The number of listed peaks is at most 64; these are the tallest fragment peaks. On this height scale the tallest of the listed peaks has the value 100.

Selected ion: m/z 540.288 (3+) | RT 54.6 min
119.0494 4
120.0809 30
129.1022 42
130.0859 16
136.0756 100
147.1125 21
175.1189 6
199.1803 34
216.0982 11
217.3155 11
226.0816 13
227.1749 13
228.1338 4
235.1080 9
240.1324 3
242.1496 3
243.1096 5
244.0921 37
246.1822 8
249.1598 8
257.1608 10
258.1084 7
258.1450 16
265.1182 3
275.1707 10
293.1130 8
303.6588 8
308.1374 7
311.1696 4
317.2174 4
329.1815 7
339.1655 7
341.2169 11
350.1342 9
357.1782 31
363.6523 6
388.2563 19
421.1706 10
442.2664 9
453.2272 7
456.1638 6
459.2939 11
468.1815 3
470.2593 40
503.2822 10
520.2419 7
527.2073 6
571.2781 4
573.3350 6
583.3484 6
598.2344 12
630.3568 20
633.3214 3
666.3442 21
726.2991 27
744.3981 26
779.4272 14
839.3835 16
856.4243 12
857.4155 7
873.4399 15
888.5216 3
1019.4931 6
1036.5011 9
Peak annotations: y1 +K = 147.11, y2 +Q = 275.17, y3 +L = 388.26, y4 +A = 459.29, y5 +N = 573.34, y6 +G = 630.36, y7 +N = 744.40, y8 +E = 873.44, y9 +Y = 1036.50, b2 +II = 227.17, b3 +N = 341.22, b4 +E = 470.26, b5 +I = 583.35, y1-H2O = 129.10, y1-NH3 = 130.09, y2-H2O = 257.16, y2-NH3 = 258.15, y4-NH3 = 442.27, a2 = 199.18, int. NE-CO = 216.10, int. NE-H2O = 226.08, int. IN = 228.13, int. LQ = 242.15, int. GNA = 243.11, int. NE = 244.09, int. YE-CO = 265.12, int. YE = 293.11, int. INE-H2O = 339.17, int. INE = 357.18, int. NEIY = 520.24, Imm-Y = 136.08
Candidate sequences:
- IINEIYENGNALQK [secure]
PTMs: none
Elemental formula: C71H115N19O24
Share of listed intensity explained: 66%
Backbone bonds with an ion: 12 of 13
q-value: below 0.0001
Measured neutral mass: 1617.842 Da

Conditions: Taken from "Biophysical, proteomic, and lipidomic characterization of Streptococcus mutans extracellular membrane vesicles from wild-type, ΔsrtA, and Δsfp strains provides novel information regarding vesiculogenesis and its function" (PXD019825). Taxon: Streptococcus mutans serotype C. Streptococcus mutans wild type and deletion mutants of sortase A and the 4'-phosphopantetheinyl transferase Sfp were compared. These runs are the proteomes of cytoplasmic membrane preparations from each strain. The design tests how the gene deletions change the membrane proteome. Sample details: material: cytoplasmic membrane; medium: Terleckyj defined medium; genotype: wild type. enzyme=trypsin. The instrument was Q Exactive HF.